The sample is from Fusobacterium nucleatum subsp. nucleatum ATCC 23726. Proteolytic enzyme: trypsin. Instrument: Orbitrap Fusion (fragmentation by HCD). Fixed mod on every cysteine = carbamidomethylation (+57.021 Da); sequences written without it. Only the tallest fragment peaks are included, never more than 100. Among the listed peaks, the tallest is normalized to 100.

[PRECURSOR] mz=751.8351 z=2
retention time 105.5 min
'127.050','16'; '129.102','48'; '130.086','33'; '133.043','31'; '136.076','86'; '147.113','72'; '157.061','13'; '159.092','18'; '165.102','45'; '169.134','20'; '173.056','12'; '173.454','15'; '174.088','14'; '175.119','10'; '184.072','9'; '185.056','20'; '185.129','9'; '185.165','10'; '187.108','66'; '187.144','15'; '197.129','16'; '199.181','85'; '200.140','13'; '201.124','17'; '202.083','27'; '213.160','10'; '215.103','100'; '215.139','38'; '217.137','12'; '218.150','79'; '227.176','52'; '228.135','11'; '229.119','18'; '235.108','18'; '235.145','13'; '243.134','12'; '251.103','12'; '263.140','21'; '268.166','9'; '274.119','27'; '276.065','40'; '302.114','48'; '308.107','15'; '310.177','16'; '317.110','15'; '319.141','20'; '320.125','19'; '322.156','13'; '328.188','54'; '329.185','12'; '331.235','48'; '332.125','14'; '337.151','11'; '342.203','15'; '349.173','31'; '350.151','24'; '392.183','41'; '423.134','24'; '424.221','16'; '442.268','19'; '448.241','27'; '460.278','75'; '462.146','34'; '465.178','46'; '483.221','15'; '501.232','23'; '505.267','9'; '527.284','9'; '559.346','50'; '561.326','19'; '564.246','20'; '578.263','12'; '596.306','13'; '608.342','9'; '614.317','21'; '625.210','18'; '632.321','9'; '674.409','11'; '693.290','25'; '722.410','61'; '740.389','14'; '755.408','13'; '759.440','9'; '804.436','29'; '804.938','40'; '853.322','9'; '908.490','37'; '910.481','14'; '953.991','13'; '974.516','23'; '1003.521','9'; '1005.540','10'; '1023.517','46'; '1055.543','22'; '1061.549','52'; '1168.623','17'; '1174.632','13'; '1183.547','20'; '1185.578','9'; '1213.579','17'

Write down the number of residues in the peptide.
12 residues.

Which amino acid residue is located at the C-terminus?
It is lysine (K).

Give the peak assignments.
ion	m/z
y1-H2O	129.102
y1-NH3	130.086
immonium C(cam)	133.043
immonium Y	136.076
y1	147.113
immonium W	159.092
b2	173.056
y2-H2O	200.140
y2-NH3	201.124
y2	218.150
b3-H2O	302.114
b3	320.125
y3	331.235
internal VEI	342.203
internal YVE	392.183
internal DFC	423.134
y4-H2O	442.268
y4	460.278
b4-H2O	462.146
internal DWY	465.178
internal YVEI	505.267
y5	559.346
internal DWYV	564.246
internal WYVE	578.263
internal CDWY	625.210
y6	722.410
y7	908.490
y8	1023.517
y9	1183.547

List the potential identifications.
GDFCDWYVEIAK
ID confidence: 99%

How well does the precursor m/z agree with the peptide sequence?
The theoretical value, m/z 751.8347, yields a relative error of +0.6 ppm.

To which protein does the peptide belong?
Valine--tRNA ligase (valS, Q8RHK3), residues 648 to 659.